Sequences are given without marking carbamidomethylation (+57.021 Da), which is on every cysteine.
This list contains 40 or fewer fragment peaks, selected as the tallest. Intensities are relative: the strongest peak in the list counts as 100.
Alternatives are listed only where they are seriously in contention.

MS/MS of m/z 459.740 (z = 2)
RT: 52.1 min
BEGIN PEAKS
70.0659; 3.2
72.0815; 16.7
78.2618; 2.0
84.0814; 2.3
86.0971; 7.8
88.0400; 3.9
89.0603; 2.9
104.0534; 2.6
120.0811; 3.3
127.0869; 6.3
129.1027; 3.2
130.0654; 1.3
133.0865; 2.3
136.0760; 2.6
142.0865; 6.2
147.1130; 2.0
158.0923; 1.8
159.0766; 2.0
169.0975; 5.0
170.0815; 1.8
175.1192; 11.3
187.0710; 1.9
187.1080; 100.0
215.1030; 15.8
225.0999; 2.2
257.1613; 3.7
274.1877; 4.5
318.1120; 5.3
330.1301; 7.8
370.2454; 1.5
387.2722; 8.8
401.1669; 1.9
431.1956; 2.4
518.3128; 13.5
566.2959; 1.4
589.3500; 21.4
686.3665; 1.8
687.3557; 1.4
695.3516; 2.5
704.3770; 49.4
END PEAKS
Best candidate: DVDAMIVR
Reliability: almost certain, 99%
PTMs: none; Formula: C38H67N11O13S; Bond coverage: 6 of 7; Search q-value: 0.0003; Protein's organism: Segatella baroniae
Identified fragments: 72.0815: immonium V | 86.0971: immonium L/I | 88.0400: a1 | 104.0534: immonium M | 158.0923: y1-17 | 159.0766: internal DA-28 | 175.1192: y1 | 187.0710: internal DA | 187.1080: a2 | 215.1030: b2 | 257.1613: y2-17 | 274.1877: y2 | 318.1120: internal DAM | 330.1301: b3 | 370.2454: y3-17 | 387.2722: y3 | 401.1669: b4 | 431.1956: internal DAMI | 518.3128: y4 | 589.3500: y5 | 686.3665: y6-18 | 687.3557: y6-17 | 704.3770: y6

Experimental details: Sampled organism(s): Segatella baroniae B14. Recorded for this sample: strain: B14; material: cells; medium: M2-B. Protease for the digest: trypsin. MS2 spectra: HCD, acquired on Q Exactive HF.